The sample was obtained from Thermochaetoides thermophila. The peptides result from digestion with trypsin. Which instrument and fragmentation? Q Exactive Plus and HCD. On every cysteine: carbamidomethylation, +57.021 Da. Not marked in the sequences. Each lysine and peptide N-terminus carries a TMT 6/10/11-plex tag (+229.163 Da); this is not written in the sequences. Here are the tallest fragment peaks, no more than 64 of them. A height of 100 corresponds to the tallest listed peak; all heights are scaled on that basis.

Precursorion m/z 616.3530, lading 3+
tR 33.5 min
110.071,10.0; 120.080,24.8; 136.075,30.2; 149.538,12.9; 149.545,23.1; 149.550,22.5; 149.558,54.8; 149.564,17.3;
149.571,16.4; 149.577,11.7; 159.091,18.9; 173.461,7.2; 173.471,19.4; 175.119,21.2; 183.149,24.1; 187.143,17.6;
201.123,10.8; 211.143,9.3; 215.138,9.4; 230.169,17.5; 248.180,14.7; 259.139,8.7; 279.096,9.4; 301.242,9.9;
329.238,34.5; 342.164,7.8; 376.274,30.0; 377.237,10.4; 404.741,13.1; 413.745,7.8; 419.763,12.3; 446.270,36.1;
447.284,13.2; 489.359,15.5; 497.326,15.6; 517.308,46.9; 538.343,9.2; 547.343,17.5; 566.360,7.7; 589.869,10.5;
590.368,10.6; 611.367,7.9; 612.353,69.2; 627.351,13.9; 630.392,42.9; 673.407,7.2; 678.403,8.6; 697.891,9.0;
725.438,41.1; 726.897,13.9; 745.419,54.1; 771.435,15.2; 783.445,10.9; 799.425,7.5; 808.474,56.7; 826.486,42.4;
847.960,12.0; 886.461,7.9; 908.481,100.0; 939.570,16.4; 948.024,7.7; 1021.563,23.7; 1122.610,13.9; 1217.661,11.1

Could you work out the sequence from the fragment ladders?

Given a precursor m/z of 616.3530 and a charge of 3+, the neutral mass equals 1846.037 Da.

For the y series, read from the C-terminus and start from water plus a proton (19.018):
y1 175.119: +156.101 = R
y? 446.270: +271.151 = a gap that this step does not resolve
y? 517.308: +71.038 = A
y? 630.392: +113.084 = L/I
y? 745.419: +115.027 = D
y? 908.481: +163.062 = Y
y? 1021.563: +113.082 = L/I
y? 1122.610: +101.047 = T
Remainder from the last y ion to MH+: 724.43 = a gap that this step does not resolve

From a start of one proton (1.007), the b ions read from the N-terminal end:
b1 329.238: +328.231 = V with the terminal +229.16
b3 497.326: +168.088 = tentatively A + P, order unknown
b4 612.353: +115.027 = a gap consistent with D
b5 725.438: +113.085 = L/I
b6 826.486: +101.048 = T
b7 939.570: +113.084 = L/I
b9 1217.661: +278.091 = tentatively D + Y, or F + M, or M + M(+15.99), order unknown

What the steps support is V[gap 168.088][gap 115.027]LTLYDLA[gap 271.151]R; they leave the rest open. I and L are not distinguished.

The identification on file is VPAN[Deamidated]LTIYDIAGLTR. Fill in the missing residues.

- PA: calculated 168.090, observed 168.088
- N[Deamidated]: calculated 115.027, observed 115.027
- GLT: calculated 271.153, observed 271.151
Calculated mass 1846.040 Da; observed 1846.037 Da.

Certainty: firm, 99%
Matched peaks: imm. Y (136.075), y1 (175.119), int. LT-CO (187.143), int. LT (215.138), cleaved tag (230.169), y2-NH3 (259.139), int. YD (279.096), a1 (301.242), b1 (329.238), y4 (446.270), b3 (497.326), y5 (517.308), b4 (612.353), y6 (630.392), b5 (725.438), y7 (745.419), b6-H2O (808.474), b6 (826.486), y8 (908.481), b7 (939.570), y9 (1021.563), y10 (1122.610), b9 (1217.661)